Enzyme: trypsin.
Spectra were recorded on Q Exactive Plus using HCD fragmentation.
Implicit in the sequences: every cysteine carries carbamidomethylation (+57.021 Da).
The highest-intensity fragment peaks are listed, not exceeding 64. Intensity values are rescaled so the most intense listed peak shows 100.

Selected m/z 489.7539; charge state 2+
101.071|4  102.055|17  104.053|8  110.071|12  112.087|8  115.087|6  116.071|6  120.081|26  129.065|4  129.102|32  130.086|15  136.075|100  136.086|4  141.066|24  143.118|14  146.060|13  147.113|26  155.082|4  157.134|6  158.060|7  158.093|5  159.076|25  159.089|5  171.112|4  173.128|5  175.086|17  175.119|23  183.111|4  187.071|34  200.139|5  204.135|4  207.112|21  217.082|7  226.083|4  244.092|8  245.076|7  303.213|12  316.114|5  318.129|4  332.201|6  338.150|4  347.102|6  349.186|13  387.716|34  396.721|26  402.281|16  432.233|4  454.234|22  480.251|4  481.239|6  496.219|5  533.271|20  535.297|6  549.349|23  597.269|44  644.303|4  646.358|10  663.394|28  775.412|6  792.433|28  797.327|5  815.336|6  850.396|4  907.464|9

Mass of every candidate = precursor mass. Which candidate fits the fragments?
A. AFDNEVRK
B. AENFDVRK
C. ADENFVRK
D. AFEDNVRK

The peptide is ADENFVRK (C).

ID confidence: near certain, 99%
Peaks accounted for:
102.06 E immonium
112.09 R-NH3 immonium
120.08 F immonium
129.10 y1-H2O
130.09 y1-NH3
147.11 y1
159.08 a2
187.07 b2
217.08 int(DE-CO)
226.08 int(EN-H2O)
244.09 int(EN)
245.08 int(DE)
303.21 y2
316.11 b3
332.20 y5++
387.72 y6-H2O++
396.72 y6++
402.28 y3
454.23 y7++
481.24 precursor-NH3++
549.35 y4
663.39 y5
775.41 y6-NH3
792.43 y6
907.46 y7